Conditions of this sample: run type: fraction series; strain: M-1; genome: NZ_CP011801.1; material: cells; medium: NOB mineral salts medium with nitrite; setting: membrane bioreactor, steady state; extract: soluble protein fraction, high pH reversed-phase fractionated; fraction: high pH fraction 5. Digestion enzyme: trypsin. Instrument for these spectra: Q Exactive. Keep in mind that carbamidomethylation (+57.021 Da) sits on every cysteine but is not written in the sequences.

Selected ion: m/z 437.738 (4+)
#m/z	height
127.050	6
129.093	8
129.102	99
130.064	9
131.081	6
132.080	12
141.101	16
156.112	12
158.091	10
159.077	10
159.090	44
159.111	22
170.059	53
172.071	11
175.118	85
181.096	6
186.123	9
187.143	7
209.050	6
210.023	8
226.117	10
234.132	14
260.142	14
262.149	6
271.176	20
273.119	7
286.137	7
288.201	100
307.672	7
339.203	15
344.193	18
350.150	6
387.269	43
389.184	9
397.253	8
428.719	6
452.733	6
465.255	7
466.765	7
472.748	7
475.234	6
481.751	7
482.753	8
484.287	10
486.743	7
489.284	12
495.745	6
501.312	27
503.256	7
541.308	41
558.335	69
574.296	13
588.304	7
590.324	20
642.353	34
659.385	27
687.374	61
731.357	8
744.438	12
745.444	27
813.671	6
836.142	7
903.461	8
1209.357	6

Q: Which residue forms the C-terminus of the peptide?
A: That is arginine (R).

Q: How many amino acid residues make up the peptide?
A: Length: 16 residues.

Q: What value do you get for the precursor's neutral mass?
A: Result 1746.923 Da; calc: (m/z − 1.00728) × 4.

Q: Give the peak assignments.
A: TG-CO internal 131.081 | y1-NH3 158.091 | TG internal 159.077 | GN internal 172.071 | y1 175.118 | GK internal 186.123 | b2 260.142 | y2-NH3 271.176 | TGN internal 273.119 | y2 288.201 | y3 387.269 | b3 389.184 | y4-NH3 484.287 | b9-H2O(2+) 486.743 | b9(2+) 495.745 | y4 501.312 | y5-NH3 541.308 | y5 558.335 | b5 574.296 | y6-NH3 642.353 | y6 659.385 | b8 903.461

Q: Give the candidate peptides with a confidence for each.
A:
  MKEGKDTISVTGNVLR - near certain, 98%

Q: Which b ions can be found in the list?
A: b2, b3, b5, b8 and b9.